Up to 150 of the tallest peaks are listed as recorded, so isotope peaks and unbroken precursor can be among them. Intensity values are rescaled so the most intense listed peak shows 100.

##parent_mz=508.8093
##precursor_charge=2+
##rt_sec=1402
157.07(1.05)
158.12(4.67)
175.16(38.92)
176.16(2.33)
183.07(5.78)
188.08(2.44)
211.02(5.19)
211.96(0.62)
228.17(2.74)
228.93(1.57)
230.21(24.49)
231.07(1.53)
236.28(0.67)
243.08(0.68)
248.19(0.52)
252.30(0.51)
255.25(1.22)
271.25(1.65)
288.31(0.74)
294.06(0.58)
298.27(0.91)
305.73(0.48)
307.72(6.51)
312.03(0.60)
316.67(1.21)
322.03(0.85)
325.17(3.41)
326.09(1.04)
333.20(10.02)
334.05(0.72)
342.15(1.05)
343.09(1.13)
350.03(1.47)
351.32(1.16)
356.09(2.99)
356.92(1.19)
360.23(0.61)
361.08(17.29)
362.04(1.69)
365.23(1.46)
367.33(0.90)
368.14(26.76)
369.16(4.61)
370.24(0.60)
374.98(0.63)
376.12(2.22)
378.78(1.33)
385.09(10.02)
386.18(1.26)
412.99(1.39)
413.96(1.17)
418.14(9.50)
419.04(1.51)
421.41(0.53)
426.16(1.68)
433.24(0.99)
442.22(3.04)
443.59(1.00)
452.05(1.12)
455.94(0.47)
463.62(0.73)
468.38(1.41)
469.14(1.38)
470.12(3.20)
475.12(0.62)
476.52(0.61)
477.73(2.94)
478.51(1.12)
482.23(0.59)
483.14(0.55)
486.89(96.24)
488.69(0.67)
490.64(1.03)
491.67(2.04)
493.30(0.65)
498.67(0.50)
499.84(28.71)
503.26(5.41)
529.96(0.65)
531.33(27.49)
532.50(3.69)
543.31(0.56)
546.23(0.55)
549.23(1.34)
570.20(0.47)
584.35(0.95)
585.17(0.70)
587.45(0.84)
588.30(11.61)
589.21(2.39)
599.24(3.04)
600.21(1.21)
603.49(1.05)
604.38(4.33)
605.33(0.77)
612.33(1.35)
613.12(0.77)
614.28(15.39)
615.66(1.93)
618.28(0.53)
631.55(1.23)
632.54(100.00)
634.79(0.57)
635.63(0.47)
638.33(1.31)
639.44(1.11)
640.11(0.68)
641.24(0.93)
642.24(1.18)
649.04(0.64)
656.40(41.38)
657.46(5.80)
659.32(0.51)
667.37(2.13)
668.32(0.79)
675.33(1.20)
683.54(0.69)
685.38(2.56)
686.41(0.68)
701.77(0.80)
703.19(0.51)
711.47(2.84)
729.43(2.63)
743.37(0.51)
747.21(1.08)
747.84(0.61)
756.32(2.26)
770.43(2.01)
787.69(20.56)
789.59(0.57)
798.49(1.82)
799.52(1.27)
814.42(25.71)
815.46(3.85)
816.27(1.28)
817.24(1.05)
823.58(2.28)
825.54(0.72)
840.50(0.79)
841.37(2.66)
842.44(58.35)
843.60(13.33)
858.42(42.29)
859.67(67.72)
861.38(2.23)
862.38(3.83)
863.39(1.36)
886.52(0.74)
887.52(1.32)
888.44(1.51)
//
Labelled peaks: 632.54 is b4; 842.44 is b6; 656.40 is y6; 175.16 is y1; 499.84 is precursor-H2O++; 531.33 is b3; 368.14 is y3-NH3; 814.42 is a6; 361.08 is b1; 614.28 is b4-H2O; 843.60 is b6 M+1; 333.20 is a1; 385.09 is y3; 418.14 is b2; 657.46 is y6 M+1; 503.26 is a3; 158.12 is y1-NH3; 369.16 is y3-NH3 M+1; 604.38 is a4; 532.50 is b3 M+1; 599.24 is y5; 711.47 is b5-H2O; 729.43 is b5; 362.04 is b1 M+1; 419.04 is b2 M+1; 386.18 is y3 M+1; 600.21 is y5 M+1
Best match: [TMT6plex]-MGITPLR
P(correct): 95%
PTMs: a TMT 6/10/11-plex tag on the N-terminus; Error: -1.1 ppm; Backbone bonds with an ion: 6 of 6; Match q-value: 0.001

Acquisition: The sample comes from Homo sapiens. Sample conditions: material: nuclear lysate; extract: streptavidin enrichment of biotin-tagged chromatin proteins. Proteins were subjected to digestion with trypsin. Fragmentation: CID; instrument: LTQ Orbitrap. Fragment tolerance: 0.5 m/z.